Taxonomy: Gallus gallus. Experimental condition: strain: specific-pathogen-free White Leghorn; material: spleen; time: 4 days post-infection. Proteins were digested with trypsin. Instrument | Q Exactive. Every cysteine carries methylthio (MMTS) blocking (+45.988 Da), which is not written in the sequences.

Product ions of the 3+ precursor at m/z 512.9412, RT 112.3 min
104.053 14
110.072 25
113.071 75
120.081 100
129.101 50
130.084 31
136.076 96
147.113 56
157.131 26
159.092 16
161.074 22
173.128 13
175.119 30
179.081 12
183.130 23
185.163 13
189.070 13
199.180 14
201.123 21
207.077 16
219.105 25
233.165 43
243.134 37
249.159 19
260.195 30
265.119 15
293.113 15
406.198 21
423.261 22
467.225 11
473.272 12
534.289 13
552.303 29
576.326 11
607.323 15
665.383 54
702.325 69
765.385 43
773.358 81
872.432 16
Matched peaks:
y1 +K 147.113
y2 +L 260.195
y3 +Y 423.261
y4 +E 552.303
y5 +L 665.383
b2 +GM 189.070
b6 702.325
b7 +A 773.358
b8 +V 872.432
y1-H2O 129.101
y1-NH3 130.084
y4-H2O 534.289
a2 161.074
int. LE 243.134
int. EY-CO 265.119
int. EY 293.113
int. LEY 406.198
immonium M 104.053
immonium Y 136.076
Best match: GMIREDAVLEYLK
Match probability: 0.99
Could also be: none
Modifications: none
Elemental formula: C68H113N17O21S
Theoretical neutral mass: 1535.8018 Da
Bonds covered: 8 of 12
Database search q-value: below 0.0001
Protein match: Moesin (MSN, A0A1D5NYK7)
Position in protein: 181-193
Taxon: Gallus gallus
Stretches of unproven order: G1-M2, I3-D6